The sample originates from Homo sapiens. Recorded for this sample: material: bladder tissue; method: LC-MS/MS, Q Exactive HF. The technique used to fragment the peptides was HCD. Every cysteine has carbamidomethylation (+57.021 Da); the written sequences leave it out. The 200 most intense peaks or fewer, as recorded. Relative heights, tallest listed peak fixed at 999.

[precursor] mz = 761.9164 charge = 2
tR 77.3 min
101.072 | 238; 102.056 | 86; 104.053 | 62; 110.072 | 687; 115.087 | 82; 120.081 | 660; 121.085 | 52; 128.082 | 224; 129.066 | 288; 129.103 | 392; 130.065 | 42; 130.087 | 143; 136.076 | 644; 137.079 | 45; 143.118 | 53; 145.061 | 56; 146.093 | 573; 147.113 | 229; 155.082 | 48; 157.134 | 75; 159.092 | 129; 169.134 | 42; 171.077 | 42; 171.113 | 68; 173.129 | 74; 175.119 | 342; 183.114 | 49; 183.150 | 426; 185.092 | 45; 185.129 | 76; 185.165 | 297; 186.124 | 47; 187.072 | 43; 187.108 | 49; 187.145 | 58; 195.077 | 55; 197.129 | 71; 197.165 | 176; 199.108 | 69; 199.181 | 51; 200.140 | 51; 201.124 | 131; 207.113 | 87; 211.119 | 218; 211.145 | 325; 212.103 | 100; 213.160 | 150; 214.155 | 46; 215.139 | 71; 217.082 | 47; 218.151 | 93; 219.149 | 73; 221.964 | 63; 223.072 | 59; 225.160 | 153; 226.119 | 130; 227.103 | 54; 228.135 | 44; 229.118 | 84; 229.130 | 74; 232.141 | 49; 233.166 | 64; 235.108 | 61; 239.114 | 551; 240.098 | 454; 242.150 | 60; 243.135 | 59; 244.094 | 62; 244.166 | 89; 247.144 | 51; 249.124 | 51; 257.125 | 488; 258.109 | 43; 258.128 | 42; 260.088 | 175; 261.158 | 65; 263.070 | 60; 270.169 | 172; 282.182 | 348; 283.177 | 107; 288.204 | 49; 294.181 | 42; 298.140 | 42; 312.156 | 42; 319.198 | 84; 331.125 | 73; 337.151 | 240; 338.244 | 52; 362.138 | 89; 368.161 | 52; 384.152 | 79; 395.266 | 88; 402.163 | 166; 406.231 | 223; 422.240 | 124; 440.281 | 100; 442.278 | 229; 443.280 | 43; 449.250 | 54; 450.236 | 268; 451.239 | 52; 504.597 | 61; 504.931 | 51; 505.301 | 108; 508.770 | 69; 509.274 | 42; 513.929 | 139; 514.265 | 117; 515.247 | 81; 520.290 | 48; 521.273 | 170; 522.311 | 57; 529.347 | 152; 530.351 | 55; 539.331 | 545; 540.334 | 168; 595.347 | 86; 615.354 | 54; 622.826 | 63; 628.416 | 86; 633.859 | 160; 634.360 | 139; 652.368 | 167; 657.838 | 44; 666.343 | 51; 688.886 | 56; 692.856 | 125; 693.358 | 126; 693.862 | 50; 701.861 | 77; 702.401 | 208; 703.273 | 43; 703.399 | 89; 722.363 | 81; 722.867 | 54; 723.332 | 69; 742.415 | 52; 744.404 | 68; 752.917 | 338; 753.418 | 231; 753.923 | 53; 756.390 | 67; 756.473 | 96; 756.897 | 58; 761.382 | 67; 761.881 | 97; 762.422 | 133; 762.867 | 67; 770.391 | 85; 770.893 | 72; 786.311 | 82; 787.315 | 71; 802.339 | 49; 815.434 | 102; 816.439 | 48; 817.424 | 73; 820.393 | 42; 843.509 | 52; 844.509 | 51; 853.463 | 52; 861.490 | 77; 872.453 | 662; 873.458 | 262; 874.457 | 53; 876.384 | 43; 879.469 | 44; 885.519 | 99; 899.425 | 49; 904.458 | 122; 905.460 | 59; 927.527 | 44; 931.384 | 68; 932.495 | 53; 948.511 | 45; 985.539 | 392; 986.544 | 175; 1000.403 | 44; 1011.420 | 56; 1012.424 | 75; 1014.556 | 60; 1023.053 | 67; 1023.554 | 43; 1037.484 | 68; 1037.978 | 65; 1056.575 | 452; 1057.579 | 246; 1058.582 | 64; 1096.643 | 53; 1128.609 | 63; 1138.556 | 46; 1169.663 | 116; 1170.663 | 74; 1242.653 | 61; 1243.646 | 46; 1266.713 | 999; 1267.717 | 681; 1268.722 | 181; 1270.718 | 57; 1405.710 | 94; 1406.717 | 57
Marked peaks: 147.113 (y1), 218.151 (y2), 319.198 (y3), 406.231 (y4), 505.301 (y5), 652.368 (y6), 815.434 (y7), 872.453 (y8), 985.539 (y9), 1056.575 (y10), 1169.663 (y11), 1266.713 (y12), 633.859 (y12^2+), 257.125 (b2), 129.103 (y1-H2O), 130.087 (y1-NH3), 200.140 (y2-H2O), 201.124 (y2-NH3), 688.886 (y13-H2O^2+), 239.114 (b2-H2O), 240.098 (b2-NH3), 337.151 (b3-NH3), 449.250 (b4-H2O), 450.236 (b4-NH3), 520.290 (b5-H2O), 521.273 (b5-NH3), 853.463 (b8-H2O), 101.072 (a1), 229.130 (a2), 752.917 (parent-H2O^2+), 143.118 (int(LG-CO)), 157.134 (int(LA-CO)), 171.113 (int(LG)), 183.150 (int(PL-CO)), 185.129 (int(LA)), 187.108 (int(VS)), 211.145 (int(PL)), 219.149 (int(FV-CO)), 226.119 (int(QP)), 242.150 (int(ALG)), 247.144 (int(FV)), 282.182 (int(PLA)), 368.161 (int(GYF)), 395.266 (int(PLAL)), 615.354 (int(PLALGY)), 120.081 (Imm-F), 136.076 (Imm-Y), 121.085 (Imm-F isotope), 137.079 (Imm-Y isotope), 258.128 (b2 isotope), 451.239 (b4-NH3 isotope), 634.360 (y12^2+ isotope), 753.418 (parent-H2O^2+ isotope), 753.923 (parent-H2O^2+ 2nd isotope), 816.439 (y7 isotope), 873.458 (y8 isotope), 874.457 (y8 2nd isotope), 986.544 (y9 isotope), 1057.579 (y10 isotope), 1058.582 (y10 2nd isotope), 1170.663 (y11 isotope), 1267.717 (y12 isotope), 1268.722 (y12 2nd isotope)
ID: QQPLALGYFVSTAK - 0.99
Modified residues: none
Calculated mass: 1521.8191 Da
Precursor mass error: -0.6 ppm
Order not shown by the fragments: none